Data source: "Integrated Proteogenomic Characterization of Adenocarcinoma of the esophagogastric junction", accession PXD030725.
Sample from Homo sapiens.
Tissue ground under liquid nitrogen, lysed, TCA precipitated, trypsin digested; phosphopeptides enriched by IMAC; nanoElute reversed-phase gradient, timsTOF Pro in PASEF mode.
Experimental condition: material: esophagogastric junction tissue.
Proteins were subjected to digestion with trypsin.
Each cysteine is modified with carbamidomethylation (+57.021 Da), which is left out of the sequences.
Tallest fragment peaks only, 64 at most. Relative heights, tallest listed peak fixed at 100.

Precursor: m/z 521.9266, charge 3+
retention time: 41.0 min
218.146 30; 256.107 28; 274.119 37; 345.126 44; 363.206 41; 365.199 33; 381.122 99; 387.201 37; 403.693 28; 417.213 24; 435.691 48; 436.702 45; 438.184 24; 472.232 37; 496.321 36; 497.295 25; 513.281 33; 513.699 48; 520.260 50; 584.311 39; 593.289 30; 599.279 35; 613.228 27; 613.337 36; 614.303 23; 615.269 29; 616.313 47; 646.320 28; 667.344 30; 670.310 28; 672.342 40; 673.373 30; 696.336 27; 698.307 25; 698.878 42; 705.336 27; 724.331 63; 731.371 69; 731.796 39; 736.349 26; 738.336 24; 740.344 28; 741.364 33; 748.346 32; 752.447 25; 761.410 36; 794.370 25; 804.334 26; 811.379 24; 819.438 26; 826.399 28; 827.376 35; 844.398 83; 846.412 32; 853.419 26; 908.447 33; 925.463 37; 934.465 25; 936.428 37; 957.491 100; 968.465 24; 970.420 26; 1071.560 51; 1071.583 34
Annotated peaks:
ion	m/z
y2	218.146
b3	381.122
y5-NH3	599.279
y5	616.313
y11++	672.342
y7-NH3	827.376
y7	844.398
y8	957.491
Putative peptide: GYCLIINNHNFAK - high, 99%
Molecular formula: C70H106N20O19S; Precursor mass error: -5.4 ppm; Share of listed intensity explained: 20%; Bonds covered: 6 of 12; Organism: Homo sapiens; Observed mass: 1562.758 Da; Residues the ladder does not order: G1-Y2, H9-F11, A12-K13